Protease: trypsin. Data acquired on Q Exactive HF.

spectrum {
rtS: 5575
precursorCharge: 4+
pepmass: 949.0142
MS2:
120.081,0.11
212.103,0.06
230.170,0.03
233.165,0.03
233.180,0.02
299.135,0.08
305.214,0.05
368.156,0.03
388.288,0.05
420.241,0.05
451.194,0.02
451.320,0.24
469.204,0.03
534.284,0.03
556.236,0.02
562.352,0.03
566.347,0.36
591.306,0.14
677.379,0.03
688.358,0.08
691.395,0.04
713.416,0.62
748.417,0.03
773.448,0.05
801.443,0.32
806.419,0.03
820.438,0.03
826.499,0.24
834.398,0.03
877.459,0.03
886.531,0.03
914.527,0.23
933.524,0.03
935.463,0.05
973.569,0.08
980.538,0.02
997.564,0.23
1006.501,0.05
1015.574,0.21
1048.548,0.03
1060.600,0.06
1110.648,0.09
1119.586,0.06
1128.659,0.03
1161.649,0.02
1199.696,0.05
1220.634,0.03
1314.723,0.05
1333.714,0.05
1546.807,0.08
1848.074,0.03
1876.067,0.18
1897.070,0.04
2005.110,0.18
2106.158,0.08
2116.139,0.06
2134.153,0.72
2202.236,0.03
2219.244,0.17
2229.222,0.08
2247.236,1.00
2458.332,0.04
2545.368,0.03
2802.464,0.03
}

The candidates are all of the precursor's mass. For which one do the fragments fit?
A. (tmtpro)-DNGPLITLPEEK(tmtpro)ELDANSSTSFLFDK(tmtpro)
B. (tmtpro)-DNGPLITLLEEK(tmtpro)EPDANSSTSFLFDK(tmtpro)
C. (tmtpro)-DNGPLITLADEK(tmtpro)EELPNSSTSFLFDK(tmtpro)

(tmtpro)-DNGPLITLADEK(tmtpro)EELPNSSTSFLFDK(tmtpro), listed as C. Matched b and y ions by option: 17 for A, 17 for B and 24 for C.

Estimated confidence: 99%
Peak assignments: 451.32: y1; 566.35: y2; 713.42: y3; 826.50: y4; 973.57: y5; 1060.60: y6; 1161.65: y7; 1546.81: y11; 420.24: b1; 534.28: b2; 591.31: b3; 688.36: b4; 801.44: b5; 914.53: b6; 1015.57: b7; 1128.66: b8; 1199.70: b9; 1314.72: b10; 1876.07: b12; 2005.11: b13; 2134.15: b14; 2247.24: b15; 2458.33: b17; 2545.37: b18; 997.56: b7-18; 1110.65: b8-18; 2116.14: b14-18; 2229.22: b15-18; 2802.46: b21-18; 773.45: a5; 886.53: a6; 1848.07: a12; 2106.16: a14; 2219.24: a15; 212.10: internal-PN; 299.14: internal-PNS; 562.35: internal-EK(tmtpro); 677.38: internal-DEK(tmtpro); 691.40: internal-EK(tmtpro)E; 748.42: internal-ADEK(tmtpro); 806.42: internal-DEK(tmtpro)E; 820.44: internal-EK(tmtpro)EE; 120.08: immonium F; 305.21: intact tag